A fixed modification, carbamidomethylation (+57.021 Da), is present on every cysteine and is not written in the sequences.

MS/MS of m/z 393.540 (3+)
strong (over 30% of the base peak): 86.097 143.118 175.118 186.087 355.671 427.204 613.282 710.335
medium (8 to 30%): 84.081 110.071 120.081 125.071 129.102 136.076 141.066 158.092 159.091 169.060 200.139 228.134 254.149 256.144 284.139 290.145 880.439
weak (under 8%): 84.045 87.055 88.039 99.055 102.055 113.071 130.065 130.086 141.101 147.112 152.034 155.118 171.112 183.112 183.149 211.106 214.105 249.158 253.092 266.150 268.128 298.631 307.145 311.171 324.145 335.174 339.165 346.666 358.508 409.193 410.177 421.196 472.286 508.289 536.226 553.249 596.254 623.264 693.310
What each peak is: y1 +R at 175.118 | y2 +D at 290.145 | y3 +H at 427.204 | y3²⁺ at 214.105 | y4 +W at 613.282 | y4²⁺ at 307.145 | y5 +P at 710.335 | y5²⁺ at 355.671 | y7 +GI at 880.439 | b2 +AN at 186.087 | y3-H2O at 409.193 | y3-NH3 at 410.177 | y4-NH3 at 596.254 | y4-NH3²⁺ at 298.631 | y5-NH3 at 693.310 | y5-H2O²⁺ at 346.666 | b2-NH3 at 169.060 | b4-NH3 at 339.165 | a2 at 158.092 | internal-IG-CO at 143.118 | internal-IG at 171.112 | internal-NI-CO at 200.139 | internal-NI at 228.134 | internal-HD at 253.092 | internal-PW-CO at 256.144 | internal-PW at 284.139 | internal-WH at 324.145 | internal-PWH at 421.196 | internal-PWHD at 536.226 | imm. L/I at 86.097 | imm. N at 87.055 | imm. D at 88.039 | imm. H at 110.071 | imm. W at 159.091
Likeliest peptide: ANIGIPWHDR (prob. 0.99)
Monoisotopic mass: 1177.5992 Da; Intensity explained: 79%; Bonds covered: 7 of 9; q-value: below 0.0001; Source protein: Glycogen [starch] synthase (MEDL_19582, A0A8S3RBC4); Neutral mass: 1177.598 Da

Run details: The analysed material came from Mytilus edulis. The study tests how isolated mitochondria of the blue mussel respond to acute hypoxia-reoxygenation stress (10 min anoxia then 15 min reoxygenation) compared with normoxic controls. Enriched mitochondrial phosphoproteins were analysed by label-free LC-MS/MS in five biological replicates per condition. Experimental condition: material: digestive gland mitochondria; extract: phosphoprotein enrichment; treatment: hypoxia-reoxygenation (10 min anoxia, 15 min reoxygenation). The protease used was trypsin. Tandem mass spectra were obtained on Q Exactive.